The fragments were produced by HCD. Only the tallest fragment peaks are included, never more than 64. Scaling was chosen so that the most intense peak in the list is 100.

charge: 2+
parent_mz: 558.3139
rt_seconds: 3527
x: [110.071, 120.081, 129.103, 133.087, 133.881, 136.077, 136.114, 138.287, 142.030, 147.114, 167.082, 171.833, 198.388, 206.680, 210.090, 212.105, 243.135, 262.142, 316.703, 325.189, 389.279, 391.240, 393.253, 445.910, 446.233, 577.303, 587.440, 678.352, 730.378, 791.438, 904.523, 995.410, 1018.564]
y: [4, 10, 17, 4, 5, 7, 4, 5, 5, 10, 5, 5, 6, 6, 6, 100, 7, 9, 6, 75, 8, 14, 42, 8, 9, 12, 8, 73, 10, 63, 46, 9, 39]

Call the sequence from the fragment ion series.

The precursor sits at m/z 558.3139 with charge 2+, so the neutral mass is 1114.613 Da.

Stepping through the y ions from the C-terminus, beginning from water plus a proton (19.018):
y1 147.114: +128.096 = K
y3 391.240: +244.126 = a mass that would fit F + P, or L/I + M
y ion 577.303: +186.063 = a mass that would fit W, or A + D, or E + G
y ion 678.352: +101.049 = T
y ion 791.438: +113.086 = L/I
y ion 904.523: +113.085 = L/I
y ion 1018.564: +114.041 = N
Remaining mass between the last y ion and MH+: 97.06 = P

For the b series, read from the N-terminus and start from a proton (1.007):
b2 212.105: +211.098 = a mass that would fit N + P
b3 325.189: +113.084 = L/I

Result: PNLLT[186.063 Da][244.126 Da]K, incomplete where a mass is shown. L is written for L/I.

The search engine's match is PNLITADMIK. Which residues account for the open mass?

AD accounts for the 186.063 gap (calc. 186.064).
MI accounts for the 244.126 gap (calc. 244.125).
The whole peptide comes to 1114.606 Da, against 1114.613 measured.

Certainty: 99%
Ion assignments:
| m/z | ion |
|---|---|
| 212.105 | b2 |
| 325.189 | b3 |
| 678.352 | y6 |
| 791.438 | y7 |
| 904.523 | y8 |
| 1018.564 | y9 |
| 129.103 | y1-H2O |
| 391.240 | y3 |
| 577.303 | y5 |
| 147.114 | y1 |